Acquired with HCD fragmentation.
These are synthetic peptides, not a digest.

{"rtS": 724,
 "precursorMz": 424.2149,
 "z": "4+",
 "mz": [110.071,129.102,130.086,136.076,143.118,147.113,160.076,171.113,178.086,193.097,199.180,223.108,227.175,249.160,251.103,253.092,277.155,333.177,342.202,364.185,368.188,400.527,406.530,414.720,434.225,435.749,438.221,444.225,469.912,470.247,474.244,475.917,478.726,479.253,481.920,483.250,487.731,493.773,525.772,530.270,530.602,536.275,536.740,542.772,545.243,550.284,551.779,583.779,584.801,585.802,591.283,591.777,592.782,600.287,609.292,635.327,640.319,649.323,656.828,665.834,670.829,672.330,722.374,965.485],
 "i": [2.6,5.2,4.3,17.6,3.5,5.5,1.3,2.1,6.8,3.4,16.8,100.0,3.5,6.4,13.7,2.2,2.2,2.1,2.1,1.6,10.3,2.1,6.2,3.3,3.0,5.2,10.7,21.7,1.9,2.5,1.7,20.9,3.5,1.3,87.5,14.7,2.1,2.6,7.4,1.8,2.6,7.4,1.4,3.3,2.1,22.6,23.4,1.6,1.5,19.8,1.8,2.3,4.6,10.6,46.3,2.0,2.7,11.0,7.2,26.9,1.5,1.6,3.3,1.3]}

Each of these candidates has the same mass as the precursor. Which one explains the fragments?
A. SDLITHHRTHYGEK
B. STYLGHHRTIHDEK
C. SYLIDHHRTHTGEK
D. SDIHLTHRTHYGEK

SYLIDHHRTHTGEK, labeled C. Match counts for b and y ions: 3 for A, 2 for B, 18 for C and 3 for D.

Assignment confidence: almost certain
Peak annotations:
| m/z | ion |
|---|---|
| 147.11 | y1 |
| 333.18 | y3 |
| 434.23 | y4 |
| 672.33 | y6 |
| 414.72 | y7(2+) |
| 965.49 | y8 |
| 483.25 | y8(2+) |
| 551.78 | y9(2+) |
| 368.19 | y9(3+) |
| 609.29 | y10(2+) |
| 406.53 | y10(3+) |
| 665.83 | y11(2+) |
| 444.23 | y11(3+) |
| 722.37 | y12(2+) |
| 481.92 | y12(3+) |
| 536.28 | y13(3+) |
| 251.10 | b2 |
| 364.19 | b3 |
| 129.10 | y1-H2O |
| 130.09 | y1-NH3 |
| 474.24 | y8-H2O(2+) |
| 542.77 | y9-H2O(2+) |
| 600.29 | y10-H2O(2+) |
| 656.83 | y11-H2O(2+) |
| 223.11 | a2 |
| 199.18 | int LI-CO |
| 227.18 | int LI |
| 249.16 | int YL-CO |
| 253.09 | int DH |
| 277.16 | int YL |
| 342.20 | int LID |
| 110.07 | immonium H |
| 136.08 | immonium Y |